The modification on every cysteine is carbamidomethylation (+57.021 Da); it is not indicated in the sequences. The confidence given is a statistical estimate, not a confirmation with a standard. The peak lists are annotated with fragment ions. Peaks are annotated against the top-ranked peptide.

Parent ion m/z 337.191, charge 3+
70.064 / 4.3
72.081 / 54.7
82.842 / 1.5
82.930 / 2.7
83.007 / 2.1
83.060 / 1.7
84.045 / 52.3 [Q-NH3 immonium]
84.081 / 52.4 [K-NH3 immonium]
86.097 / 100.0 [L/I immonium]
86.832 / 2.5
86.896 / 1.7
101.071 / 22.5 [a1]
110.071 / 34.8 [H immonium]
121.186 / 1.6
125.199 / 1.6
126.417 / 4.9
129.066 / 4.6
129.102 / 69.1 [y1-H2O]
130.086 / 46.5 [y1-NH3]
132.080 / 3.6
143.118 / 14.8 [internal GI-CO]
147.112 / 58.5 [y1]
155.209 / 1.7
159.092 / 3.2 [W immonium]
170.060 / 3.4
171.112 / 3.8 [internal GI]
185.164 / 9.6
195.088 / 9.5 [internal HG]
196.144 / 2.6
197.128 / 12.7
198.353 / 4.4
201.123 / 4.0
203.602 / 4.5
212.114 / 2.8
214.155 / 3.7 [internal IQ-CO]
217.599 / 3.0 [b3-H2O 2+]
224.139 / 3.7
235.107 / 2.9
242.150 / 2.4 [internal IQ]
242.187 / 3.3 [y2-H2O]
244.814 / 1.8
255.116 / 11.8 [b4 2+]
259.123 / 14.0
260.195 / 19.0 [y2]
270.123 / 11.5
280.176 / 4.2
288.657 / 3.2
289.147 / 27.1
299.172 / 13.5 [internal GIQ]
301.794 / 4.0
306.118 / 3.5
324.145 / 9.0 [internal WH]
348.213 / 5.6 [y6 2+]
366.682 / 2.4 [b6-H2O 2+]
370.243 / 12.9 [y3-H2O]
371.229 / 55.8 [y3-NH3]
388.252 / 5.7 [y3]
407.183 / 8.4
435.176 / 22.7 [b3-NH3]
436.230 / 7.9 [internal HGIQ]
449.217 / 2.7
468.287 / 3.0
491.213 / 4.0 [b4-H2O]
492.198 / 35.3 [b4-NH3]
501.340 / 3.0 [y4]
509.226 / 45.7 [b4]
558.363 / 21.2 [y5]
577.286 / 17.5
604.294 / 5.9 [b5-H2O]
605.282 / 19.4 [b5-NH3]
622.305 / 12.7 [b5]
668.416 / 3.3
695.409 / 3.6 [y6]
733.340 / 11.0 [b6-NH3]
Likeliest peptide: QWHGIQIK [high, 99%]
PTMs: none; Molecular formula: C47H72N14O11; Theoretical neutral mass: 1008.5505 Da; Matched intensity: 77%; Bond coverage: 6 of 7; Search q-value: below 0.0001; Taxon: Sordaria macrospora; Measured neutral mass: 1008.551 Da

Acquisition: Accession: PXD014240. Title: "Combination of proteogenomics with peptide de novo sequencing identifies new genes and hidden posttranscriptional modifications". Species of origin: Sordaria macrospora. Proteins were digested with trypsin.